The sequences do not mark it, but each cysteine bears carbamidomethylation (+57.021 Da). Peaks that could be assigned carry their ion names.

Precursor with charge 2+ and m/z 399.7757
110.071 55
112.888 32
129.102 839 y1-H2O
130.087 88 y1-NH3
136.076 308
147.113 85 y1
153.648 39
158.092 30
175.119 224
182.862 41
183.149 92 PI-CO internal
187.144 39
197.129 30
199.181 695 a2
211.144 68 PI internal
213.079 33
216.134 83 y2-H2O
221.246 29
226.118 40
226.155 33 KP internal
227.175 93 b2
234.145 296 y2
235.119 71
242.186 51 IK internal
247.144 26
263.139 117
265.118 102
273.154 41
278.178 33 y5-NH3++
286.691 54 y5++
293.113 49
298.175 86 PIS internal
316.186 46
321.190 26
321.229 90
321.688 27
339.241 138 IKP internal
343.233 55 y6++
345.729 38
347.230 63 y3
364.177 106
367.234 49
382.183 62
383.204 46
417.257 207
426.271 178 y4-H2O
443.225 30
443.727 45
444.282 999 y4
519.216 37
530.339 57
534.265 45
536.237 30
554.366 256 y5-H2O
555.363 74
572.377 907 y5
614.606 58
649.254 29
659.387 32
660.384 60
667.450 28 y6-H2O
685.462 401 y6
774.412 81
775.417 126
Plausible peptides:
1) IIKPISK: 0.98
Formula: C38H71N9O9 | Precursor mass error: -0.8 ppm | Bonds covered: 6 of 6 | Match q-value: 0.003 | Neutral mass: 797.537 Da | Peptide ends: one end was not made by the enzyme | Order not shown by the fragments: none

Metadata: Derived from Saccharomyces cerevisiae. Recorded for this sample: material: affinity-purified protein complexes from cell lysate; medium: YPD rich medium; time: grown to OD600 1.0; extract: anti-FLAG or IgG bead affinity purification, on-bead trypsin digest. Digested with trypsin. Acquired on Q Exactive HF with HCD.